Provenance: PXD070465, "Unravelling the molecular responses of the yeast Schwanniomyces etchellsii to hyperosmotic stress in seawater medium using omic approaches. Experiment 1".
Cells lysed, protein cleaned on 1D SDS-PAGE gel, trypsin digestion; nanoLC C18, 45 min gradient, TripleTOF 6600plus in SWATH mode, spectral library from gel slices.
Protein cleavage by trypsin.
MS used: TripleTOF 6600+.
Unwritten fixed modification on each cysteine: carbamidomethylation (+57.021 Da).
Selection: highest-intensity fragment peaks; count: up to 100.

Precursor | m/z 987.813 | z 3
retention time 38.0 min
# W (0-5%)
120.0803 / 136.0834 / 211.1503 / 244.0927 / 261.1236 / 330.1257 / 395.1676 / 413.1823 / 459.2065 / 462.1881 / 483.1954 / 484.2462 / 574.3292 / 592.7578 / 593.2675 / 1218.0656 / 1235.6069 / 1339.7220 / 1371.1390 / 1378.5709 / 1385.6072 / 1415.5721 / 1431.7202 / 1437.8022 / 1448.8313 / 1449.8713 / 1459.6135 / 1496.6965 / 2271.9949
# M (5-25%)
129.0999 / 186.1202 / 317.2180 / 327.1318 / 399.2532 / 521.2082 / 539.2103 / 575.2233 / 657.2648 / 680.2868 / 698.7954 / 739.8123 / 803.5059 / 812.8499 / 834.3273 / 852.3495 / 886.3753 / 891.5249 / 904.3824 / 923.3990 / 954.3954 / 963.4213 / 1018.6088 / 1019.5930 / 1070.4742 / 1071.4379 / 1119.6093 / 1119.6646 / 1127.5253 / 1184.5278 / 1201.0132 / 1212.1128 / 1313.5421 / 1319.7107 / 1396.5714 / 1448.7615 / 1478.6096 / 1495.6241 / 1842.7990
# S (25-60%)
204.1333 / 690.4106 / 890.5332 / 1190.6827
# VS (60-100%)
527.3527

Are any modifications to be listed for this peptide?
Negative.

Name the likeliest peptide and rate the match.
ENGHTPSEAFNETVEEATQSLYPLIGK
Posterior probability: 99%

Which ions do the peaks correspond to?
y2 at 204.1333, y3 at 317.2180, y5 at 527.3527, y6 at 690.4106, y7 at 803.5059, y8 at 890.5332, y9 at 1018.6088, y11 at 1190.6827, y12 at 1319.7107, y13 at 1448.7615, y22^2 at 1212.1128, b2 at 244.0927, b5 at 539.2103, b8 at 852.3495, b9 at 923.3990, b9^2 at 462.1881, b10 at 1070.4742, b11^2 at 592.7578, b12 at 1313.5421, b12^2 at 657.2648, b16^2 at 886.3753, b17 at 1842.7990, b21 at 2271.9949, y13-NH3 at 1431.7202, b5-H2O at 521.2082, b8-H2O at 834.3273, b13-H2O at 1396.5714, b13-H2O^2 at 698.7954, b14-H2O at 1495.6241, b15-H2O^2 at 812.8499, b18-H2O^2 at 963.4213, b20-NH3^2 at 1071.4379, b25-NH3^2 at 1371.1390, int YP at 261.1236, int ETVE at 459.2065, immonium F at 120.0803

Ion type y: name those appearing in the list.
y2, y3, y5, y6, y7, y8, y9, y11, y12, y13 and y22.

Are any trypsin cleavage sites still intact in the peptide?
No site was missed.

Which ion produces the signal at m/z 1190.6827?
Identity of m/z 1190.6827: y11 - the last 11 residues (ATQSLYPLIGK), charge 1+.

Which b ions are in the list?
b2, b5, b8, b9, b10, b11, b12, b16, b17 and b21.